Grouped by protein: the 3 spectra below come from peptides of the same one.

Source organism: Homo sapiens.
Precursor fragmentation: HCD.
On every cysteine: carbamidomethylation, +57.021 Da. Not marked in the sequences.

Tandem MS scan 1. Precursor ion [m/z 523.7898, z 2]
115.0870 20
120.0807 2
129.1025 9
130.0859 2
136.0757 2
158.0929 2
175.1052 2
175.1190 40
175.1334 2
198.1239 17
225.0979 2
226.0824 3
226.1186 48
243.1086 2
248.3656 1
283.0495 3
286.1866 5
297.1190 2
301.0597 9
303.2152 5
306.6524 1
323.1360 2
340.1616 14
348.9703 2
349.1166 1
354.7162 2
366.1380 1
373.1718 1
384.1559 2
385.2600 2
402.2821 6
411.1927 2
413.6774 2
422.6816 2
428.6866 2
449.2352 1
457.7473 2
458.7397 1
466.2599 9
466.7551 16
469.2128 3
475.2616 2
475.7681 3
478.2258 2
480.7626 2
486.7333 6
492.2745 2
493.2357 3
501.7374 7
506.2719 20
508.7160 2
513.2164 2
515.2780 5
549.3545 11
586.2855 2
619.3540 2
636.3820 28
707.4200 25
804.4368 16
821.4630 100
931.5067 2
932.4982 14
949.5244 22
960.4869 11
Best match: PQNASFVKR [99%]
Peak assignments: 821.4630 y7 | 226.1186 b2 | 175.1190 y1 | 636.3820 y5 | 707.4200 y6 | 949.5244 y8 | 198.1239 a2 | 804.4368 y7-NH3 | 466.7551 y8-NH3(2+) | 932.4982 y8-NH3 | 340.1616 b3 | 549.3545 y4 | 466.2599 y8-H2O(2+) | 402.2821 y3 | 286.1866 y2-NH3 | 515.2780 parent-NH3(2+) | 303.2152 y2 | 323.1360 b3-NH3 | 120.0807 immonium F | 931.5067 y8-H2O | 158.0929 y1-NH3 | 243.1086 int. QN | 619.3540 y5-NH3 | 385.2600 y3-NH3 | 475.2616 y8(2+)

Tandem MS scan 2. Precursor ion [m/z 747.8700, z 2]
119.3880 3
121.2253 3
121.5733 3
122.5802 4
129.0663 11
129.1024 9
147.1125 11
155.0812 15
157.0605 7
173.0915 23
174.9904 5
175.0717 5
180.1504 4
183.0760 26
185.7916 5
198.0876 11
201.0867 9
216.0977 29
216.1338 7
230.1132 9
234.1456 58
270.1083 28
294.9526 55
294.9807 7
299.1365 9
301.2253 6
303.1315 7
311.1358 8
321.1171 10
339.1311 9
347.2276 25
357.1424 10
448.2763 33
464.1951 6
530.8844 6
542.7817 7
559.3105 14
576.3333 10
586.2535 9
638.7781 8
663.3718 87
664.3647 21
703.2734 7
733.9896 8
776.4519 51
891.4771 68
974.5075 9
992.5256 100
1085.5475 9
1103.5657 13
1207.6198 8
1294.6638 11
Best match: EASSQTDLSQTISK [99%]
Peak assignments: 992.5256 y9 | 663.3718 y6 | 891.4771 y8 | 234.1456 y2 | 776.4519 y7 | 448.2763 y4 | 216.0977 int. SQ | 270.1083 b3-H2O | 183.0760 b2-H2O | 347.2276 y3 | 173.0915 a2 | 559.3105 y5-NH3 | 1103.5657 y10-NH3 | 1294.6638 y12 | 198.0876 int. SQ-H2O | 147.1125 y1 | 357.1424 b4-H2O | 576.3333 y5 | 129.1024 y1-H2O | 974.5075 y9-H2O | 201.0867 b2 | 230.1132 int. QT | 586.2535 b6-H2O | 1207.6198 y11 | 157.0605 int. SS-H2O | 216.1338 y2-H2O | 303.1315 int. SSQ | 175.0717 int. SS

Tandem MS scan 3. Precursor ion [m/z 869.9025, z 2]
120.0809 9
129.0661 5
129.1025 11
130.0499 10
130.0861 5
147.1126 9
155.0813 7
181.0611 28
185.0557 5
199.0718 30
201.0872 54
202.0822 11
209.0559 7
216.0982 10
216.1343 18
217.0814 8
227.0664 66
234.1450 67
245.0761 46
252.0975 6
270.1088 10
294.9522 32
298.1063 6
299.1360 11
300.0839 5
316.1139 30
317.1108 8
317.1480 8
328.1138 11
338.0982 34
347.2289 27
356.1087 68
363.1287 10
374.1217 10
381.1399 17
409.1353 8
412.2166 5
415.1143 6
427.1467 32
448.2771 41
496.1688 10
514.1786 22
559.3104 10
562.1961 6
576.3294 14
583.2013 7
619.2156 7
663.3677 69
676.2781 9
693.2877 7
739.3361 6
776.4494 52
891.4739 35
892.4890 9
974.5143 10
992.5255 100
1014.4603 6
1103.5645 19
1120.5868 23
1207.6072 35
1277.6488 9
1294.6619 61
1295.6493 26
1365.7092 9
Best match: EDEASSQTDLSQTISK [99%]
Peak assignments: 992.5255 y9 | 663.3677 y6 | 356.1087 b3-H2O | 234.1450 y2 | 227.0664 b2-H2O | 1294.6619 y12 | 201.0872 int. EA | 776.4494 y7 | 245.0761 b2 | 448.2771 y4 | 891.4739 y8 | 1207.6072 y11 | 427.1467 b4-H2O | 316.1139 int. DEA | 347.2289 y3 | 1120.5868 y10 | 514.1786 b5-H2O | 1103.5645 y10-NH3 | 216.1343 y2-H2O | 576.3294 y5 | 299.1360 int. SQT-H2O | 129.1025 y1-H2O | 559.3104 y5-NH3 | 374.1217 b3 | 216.0982 int. SQ | 974.5143 y9-H2O | 147.1126 y1 | 317.1480 int. SQT | 217.0814 a2 | 619.2156 b6 | 130.0861 y1-NH3

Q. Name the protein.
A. Torsin-1A-interacting protein 1 (TOR1AIP1, Q5JTV8).

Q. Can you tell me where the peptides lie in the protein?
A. EDEASSQTDLSQTISK (159-174), EASSQTDLSQTISK (161-174), PQNASFVKR (327-335).

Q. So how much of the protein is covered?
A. Covered residues: 25/583 (4%).